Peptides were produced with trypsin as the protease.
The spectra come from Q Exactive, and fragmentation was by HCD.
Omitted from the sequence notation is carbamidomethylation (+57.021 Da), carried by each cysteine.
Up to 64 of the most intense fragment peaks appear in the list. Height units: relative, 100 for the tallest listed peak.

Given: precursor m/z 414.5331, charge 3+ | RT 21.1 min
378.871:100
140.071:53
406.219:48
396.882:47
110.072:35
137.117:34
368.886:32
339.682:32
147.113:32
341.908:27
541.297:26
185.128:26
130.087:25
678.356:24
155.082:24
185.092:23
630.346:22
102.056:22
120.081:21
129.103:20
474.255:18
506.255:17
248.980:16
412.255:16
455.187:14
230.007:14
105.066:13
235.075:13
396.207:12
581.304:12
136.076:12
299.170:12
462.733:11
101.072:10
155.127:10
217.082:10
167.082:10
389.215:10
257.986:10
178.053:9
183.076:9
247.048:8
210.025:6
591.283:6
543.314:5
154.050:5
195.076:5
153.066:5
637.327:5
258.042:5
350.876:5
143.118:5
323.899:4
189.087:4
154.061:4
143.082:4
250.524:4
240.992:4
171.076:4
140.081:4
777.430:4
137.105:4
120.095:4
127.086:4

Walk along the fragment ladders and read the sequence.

The precursor at m/z 414.5331, charge 3+, has a neutral mass of 1240.577 Da.

For the y series, read from the C-terminus and start from water plus a proton (19.018):
y1 185.128: +166.110 = R(+10.01)
y2 299.170: +114.042 = N
y3 412.255: +113.085 = L/I
y4 541.297: +129.042 = E
y5 678.356: +137.059 = H
y6 777.430: +99.074 = V
Subtract the last y ion from the whole peptide (MH+): 464.15 = an unread stretch

The steps fix <464.15>VHELNR[Label:13C(6)15N(4)], where a mass stands for residues that they leave open. L is written for L/I.

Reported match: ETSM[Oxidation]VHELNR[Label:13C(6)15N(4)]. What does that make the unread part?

Gap 464.15 -> ETSM[Oxidation] (464.158)
Total: 1240.575 Da calculated, 1240.577 Da from the precursor.

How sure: confident
Fragment annotation: {"a1": 102.06, "imm H": 110.07, "y1": 185.13, "y2": 299.17, "y5++": 339.68, "y6++": 389.22, "y3": 412.26, "y7++": 462.73, "y4": 541.30, "y5": 678.36, "y6": 777.43}